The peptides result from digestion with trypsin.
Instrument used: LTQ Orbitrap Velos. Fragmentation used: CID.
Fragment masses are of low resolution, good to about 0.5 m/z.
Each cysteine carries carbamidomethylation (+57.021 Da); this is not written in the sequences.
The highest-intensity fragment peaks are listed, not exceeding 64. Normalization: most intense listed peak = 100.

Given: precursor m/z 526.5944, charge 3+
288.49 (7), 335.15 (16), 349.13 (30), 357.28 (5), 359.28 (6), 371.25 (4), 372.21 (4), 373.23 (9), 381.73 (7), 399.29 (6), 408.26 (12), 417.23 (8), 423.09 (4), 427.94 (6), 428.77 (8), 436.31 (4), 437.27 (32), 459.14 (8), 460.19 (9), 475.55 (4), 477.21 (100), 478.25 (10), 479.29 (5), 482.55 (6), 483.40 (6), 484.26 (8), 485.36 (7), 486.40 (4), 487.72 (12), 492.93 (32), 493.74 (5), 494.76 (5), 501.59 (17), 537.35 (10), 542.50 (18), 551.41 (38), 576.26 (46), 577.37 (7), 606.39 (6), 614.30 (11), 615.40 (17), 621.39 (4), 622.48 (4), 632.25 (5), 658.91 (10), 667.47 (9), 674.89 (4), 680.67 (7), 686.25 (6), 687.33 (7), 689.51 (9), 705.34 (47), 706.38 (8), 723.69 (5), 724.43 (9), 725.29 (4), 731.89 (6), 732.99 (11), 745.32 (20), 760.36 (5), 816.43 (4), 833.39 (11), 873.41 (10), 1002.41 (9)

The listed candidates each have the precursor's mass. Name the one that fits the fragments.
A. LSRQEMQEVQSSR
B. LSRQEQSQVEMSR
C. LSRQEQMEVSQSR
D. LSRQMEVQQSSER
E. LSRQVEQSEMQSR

LSRQEMQEVQSSR, option A. Match counts for b and y ions: 22 for A, 10 for B, 17 for C, 12 for D and 5 for E.

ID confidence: secure, 99%
Peak labels:
477.21 → y4
705.34 → y6
576.26 → y5
551.41 → b9²⁺
437.27 → b7²⁺
492.93 → b8-H2O²⁺
349.13 → y3
745.32 → b6
615.40 → b10²⁺
501.59 → b8²⁺
408.26 → y7-H2O²⁺
833.39 → y7
732.99 → y12²⁺
614.30 → b5
478.25 → y4 isotope
873.41 → b7
658.91 → b11²⁺
373.23 → b6²⁺
1002.41 → b8
689.51 → y11²⁺
460.19 → y4-NH3 or y11³⁺
706.38 → y6 isotope
417.23 → y7²⁺
577.37 → y5 isotope
687.33 → y6-H2O
357.28 → b3